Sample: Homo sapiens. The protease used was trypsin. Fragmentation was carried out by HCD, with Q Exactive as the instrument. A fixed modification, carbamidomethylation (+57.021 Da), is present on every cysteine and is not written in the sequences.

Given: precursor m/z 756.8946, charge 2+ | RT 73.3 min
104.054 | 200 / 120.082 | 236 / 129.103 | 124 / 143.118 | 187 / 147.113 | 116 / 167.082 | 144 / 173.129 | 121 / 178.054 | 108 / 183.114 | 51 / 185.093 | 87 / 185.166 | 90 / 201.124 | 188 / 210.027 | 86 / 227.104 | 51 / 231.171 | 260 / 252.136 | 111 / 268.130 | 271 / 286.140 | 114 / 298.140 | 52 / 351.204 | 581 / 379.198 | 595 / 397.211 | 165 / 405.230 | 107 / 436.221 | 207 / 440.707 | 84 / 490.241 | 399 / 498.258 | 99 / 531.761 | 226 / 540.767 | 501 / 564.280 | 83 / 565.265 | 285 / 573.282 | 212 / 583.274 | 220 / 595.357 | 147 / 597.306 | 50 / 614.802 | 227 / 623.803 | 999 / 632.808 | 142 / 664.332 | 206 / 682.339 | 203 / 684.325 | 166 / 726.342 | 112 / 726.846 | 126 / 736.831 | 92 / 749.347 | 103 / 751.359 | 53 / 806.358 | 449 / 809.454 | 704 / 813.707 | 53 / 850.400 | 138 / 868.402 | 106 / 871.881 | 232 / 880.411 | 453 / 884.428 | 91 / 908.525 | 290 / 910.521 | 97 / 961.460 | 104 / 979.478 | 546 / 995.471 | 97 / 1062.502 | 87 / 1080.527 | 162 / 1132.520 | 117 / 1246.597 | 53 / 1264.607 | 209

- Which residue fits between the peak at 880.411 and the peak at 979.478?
  They sit 99.067 apart, and that matches valine (V) (residue mass 99.068).

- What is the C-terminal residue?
  Leucine or isoleucine, i.e. L/I.

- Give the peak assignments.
  227.104 (b2), 231.171 (y2), 268.130 (internal VGE-H2O), 286.140 (internal VGE), 298.140 (b3), 379.198 (b4-H2O), 397.211 (b4), 436.221 (b5-H2O), 498.258 (internal PAEVT), 565.265 (b6-H2O), 583.274 (b6), 751.359 (b8), 880.411 (b9), 961.460 (b10-H2O), 979.478 (b10), 1080.527 (b11), 1264.607 (b13-H2O)

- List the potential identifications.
  EPAVGEPAEVTTTVL
Reliability: 99%

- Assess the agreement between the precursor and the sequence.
  A theoretical m/z of 756.8932 puts the error at +1.8 ppm.

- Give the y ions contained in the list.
  y2.

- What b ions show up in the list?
  b2, b3, b4, b6, b8, b9, b10 and b11.